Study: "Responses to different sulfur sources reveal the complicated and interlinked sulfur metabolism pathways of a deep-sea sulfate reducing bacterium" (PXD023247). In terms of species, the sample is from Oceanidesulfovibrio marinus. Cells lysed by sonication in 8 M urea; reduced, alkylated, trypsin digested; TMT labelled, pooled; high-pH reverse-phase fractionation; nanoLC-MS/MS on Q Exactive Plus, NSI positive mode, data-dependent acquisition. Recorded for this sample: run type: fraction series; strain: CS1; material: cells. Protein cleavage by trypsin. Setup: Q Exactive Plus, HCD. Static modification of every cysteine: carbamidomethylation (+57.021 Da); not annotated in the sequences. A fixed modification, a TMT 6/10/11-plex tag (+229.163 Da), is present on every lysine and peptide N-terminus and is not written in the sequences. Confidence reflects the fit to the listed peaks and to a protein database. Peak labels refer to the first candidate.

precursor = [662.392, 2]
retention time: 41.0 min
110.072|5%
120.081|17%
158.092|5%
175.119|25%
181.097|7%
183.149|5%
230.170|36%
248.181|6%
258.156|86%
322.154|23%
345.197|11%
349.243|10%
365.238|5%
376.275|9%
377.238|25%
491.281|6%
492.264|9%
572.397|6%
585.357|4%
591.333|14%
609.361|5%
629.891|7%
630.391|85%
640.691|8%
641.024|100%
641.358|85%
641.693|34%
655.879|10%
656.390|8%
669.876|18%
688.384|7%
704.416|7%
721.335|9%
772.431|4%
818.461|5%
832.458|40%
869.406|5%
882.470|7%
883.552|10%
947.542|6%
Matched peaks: y1 (376.28), y6 (947.54), b1 (377.24), b4 (688.38), y3-CH4SO (572.40), a1 (349.24), precursor-CH4SO++ (630.39), imm. F (120.08), tag ion (230.17)
Sequence: FPVDM(ox)LK [highly likely]
Elemental formula: C56[13C]8H104N10[15N]2O15S; Matched intensity: 26%; Bonds covered: 3 of 6; Order not shown by the fragments: P2-D4, M5-L6